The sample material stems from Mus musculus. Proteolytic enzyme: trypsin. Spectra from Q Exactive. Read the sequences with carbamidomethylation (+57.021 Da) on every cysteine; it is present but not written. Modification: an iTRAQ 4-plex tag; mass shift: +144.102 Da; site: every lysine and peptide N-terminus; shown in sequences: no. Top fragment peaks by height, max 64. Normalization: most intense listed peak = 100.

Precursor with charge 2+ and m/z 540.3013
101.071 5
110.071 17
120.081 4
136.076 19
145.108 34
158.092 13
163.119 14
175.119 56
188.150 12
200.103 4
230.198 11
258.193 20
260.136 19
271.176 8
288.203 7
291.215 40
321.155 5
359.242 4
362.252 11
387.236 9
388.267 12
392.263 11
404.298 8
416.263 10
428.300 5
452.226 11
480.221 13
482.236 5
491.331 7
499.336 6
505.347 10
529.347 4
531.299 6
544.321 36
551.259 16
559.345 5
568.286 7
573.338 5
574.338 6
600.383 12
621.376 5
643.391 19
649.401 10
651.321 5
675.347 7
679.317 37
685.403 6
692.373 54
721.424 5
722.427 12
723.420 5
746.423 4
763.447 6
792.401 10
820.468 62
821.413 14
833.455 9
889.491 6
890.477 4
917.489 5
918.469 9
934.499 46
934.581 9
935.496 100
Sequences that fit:
  DGYAQILR, 0.99
PTMs: only the fixed ones
Calculated monoisotopic mass: 1078.5893 Da
Matched intensity: 36%
Bonds covered: 7 of 7
Taxon: Mus musculus
Residues whose order the peaks leave open: none
Peaks accounted for:
ion	m/z
y1	175.119
y2	288.203
y4	529.347
y5	600.383
y6	763.447
y7	820.468
b1	260.136
b3	480.221
b4	551.259
b5	679.317
b6	792.401
y1-NH3	158.092
y2-NH3	271.176
y6-NH3	746.423
a3	452.226
a5	651.321
p-H2O++	531.299
imm. Q	101.071
imm. Y	136.076
tag ion	145.108